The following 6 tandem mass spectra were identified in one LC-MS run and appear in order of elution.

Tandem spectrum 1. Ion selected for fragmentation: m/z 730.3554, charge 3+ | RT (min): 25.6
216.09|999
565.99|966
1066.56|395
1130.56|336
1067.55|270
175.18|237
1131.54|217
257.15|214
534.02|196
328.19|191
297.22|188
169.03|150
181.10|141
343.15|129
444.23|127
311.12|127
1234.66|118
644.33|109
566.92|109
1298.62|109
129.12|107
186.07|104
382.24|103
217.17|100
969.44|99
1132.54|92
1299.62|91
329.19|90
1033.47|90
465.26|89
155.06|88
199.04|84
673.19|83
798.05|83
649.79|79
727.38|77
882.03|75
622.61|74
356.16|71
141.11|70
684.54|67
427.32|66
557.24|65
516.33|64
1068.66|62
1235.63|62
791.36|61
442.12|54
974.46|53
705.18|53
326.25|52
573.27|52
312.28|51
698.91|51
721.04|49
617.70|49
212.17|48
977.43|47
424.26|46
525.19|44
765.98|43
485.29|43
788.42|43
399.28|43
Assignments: y1 at 175.18; y7 at 788.42; y13 at 1298.62; y13²⁺ at 649.79; y16²⁺ at 798.05; y18²⁺ at 882.03; b2 at 129.12; b3 at 257.15; b4 at 328.19; b5 at 427.32; b14²⁺ at 622.61; y4-H2O at 465.26; b4-NH3 at 311.12; a5 at 399.28; y11³⁺ or b9²⁺ at 382.24; y13 isotope at 1299.62
Shortlist:
- AGQAVPAPAQPGPTSAASM[+15.9949]GNHR, probable

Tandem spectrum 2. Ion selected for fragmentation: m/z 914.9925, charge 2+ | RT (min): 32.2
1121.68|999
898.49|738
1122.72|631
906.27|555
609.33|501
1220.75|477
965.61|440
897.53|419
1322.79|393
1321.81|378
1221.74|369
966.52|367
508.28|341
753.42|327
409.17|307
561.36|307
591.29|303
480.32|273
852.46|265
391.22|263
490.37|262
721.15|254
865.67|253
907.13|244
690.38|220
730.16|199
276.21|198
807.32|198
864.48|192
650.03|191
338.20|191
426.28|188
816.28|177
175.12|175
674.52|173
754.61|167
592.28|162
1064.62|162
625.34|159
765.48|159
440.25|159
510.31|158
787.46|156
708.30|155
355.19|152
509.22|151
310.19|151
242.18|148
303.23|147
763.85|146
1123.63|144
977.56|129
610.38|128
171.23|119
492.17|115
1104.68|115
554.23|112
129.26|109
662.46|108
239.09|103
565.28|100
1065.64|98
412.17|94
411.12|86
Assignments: y1 at 175.12; y3 at 303.23; y4 at 440.25; y5 at 554.23; y6 at 625.34; y7 at 753.42; y8 at 852.46; y9 at 965.61; y10 at 1064.62; y11 at 1121.68; y11²⁺ at 561.36; y12 at 1220.75; y13 at 1321.81; y14²⁺ at 730.16; y15²⁺ at 787.46; y17²⁺ at 865.67; b5 at 508.28; b6 at 609.33; b7 at 708.30; b8 at 765.48; b9 at 864.48; b10 at 977.56; y11-NH3 at 1104.68; b5-H2O at 490.37; b6-H2O at 591.29; b7-H2O at 690.38; a2 at 171.23; a5 at 480.32; precursor-H2O²⁺ at 906.27; b5 isotope at 509.22; b6 isotope at 610.38; y7 isotope at 754.61; y10 isotope at 1065.64; y11 isotope at 1122.72; y12 isotope at 1221.74; y13 isotope at 1322.79
Shortlist:
- VVGDHTVGVLVQANHGAR, confident

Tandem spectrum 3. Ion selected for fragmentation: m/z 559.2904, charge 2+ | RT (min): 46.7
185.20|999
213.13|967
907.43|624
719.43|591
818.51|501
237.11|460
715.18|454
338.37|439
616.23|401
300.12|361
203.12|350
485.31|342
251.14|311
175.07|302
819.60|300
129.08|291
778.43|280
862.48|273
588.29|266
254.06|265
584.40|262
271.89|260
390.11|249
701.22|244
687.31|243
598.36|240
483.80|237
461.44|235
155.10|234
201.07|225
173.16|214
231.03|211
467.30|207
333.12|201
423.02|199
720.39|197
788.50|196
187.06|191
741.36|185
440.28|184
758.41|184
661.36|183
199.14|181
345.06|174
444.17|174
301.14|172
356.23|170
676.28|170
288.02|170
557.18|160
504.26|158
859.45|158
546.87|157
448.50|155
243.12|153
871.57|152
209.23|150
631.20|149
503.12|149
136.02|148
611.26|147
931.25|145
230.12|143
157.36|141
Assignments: y3 at 333.12; y4 at 390.11; y5 at 503.12; y7 at 719.43; y8 at 818.51; b2 at 187.06; b3 at 300.12; y1-H2O at 129.08; y7 isotope at 720.39; y8 isotope at 819.60
Shortlist:
- ADIVESLGADK, probable

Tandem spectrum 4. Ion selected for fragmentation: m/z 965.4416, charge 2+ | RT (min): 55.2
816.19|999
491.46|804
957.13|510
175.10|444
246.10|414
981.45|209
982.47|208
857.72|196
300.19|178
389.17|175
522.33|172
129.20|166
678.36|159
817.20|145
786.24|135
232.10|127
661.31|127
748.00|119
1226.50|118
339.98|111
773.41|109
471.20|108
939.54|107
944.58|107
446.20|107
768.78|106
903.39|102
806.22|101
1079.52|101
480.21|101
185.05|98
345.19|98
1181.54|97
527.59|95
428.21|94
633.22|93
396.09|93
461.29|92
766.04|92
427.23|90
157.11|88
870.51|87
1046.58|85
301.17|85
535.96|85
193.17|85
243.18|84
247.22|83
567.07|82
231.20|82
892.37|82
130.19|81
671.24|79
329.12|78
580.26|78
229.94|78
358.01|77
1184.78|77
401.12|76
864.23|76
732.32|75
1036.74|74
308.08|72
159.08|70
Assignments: y1 at 175.10; y2 at 246.10; y4 at 522.33; y5 at 678.36; y8 at 981.45; y8²⁺ at 491.46; y14²⁺ at 816.19; b2 at 185.05; b3 at 300.19; b4 at 401.12; y5-NH3 at 661.31; y10-NH3 at 1226.50; a2 or y1-H2O at 157.11
Shortlist:
- IADTGTQFDGMDRFEAR, confident

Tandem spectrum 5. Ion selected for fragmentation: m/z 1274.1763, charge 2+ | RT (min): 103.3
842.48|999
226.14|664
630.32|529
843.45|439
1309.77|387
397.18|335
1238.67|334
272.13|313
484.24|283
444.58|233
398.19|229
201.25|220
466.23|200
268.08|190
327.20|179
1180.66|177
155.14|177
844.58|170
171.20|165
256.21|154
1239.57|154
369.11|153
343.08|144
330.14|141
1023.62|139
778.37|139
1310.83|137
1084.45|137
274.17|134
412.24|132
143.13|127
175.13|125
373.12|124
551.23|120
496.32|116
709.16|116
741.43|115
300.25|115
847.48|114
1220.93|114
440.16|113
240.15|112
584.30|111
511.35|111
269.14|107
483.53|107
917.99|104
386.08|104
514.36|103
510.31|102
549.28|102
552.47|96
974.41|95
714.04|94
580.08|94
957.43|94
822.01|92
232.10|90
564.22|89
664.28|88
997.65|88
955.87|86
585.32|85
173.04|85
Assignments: y1 at 175.13; y2 at 274.17; y5 at 630.32; y7 at 842.48; y8 at 957.43; b2 at 173.04; b4 at 343.08; y2-H2O at 256.21; y3-H2O at 327.20; b2-H2O at 155.14; b3-H2O at 226.14; y11 or b13 at 1238.67; y12 or b14 at 1309.77; y7 isotope at 843.45
Shortlist:
- ATAVTPGLESPTIAPLADPDWVAVR, probable

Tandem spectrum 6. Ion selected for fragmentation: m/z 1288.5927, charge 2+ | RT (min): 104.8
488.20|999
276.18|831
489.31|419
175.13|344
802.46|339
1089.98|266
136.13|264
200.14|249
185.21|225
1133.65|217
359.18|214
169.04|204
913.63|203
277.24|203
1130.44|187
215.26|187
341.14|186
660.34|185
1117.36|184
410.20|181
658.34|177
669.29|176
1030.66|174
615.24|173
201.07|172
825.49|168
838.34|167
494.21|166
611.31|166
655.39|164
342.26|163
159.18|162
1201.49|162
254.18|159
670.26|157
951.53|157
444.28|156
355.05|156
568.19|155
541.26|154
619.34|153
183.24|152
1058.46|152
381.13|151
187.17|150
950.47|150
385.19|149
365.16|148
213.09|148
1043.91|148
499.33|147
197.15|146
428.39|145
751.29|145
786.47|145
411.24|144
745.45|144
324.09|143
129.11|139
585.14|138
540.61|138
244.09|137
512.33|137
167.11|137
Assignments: y1 at 175.13; y2 at 276.18; y4 at 488.20; y6 at 660.34; y8 at 802.46; y10 at 1030.66; b2 at 213.09; b8 at 786.47; b4-H2O at 410.20; b6-H2O at 568.19; b7-H2O at 655.39; b9-H2O at 825.49; a2 at 185.21; y4 isotope at 489.31
Shortlist:
- DPNTTGSLGM[+15.9949]AVSEAVEVAAGDPDTR, probable

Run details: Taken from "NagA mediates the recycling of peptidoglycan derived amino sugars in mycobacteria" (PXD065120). organism=Mycolicibacterium smegmatis. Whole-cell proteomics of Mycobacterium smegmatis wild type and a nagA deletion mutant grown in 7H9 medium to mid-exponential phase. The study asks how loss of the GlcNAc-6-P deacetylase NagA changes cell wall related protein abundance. Protease: trypsin. For these measurements the instrument was Orbitrap Fusion. Fragments were measured at unit resolution, so match them within 0.5 m/z.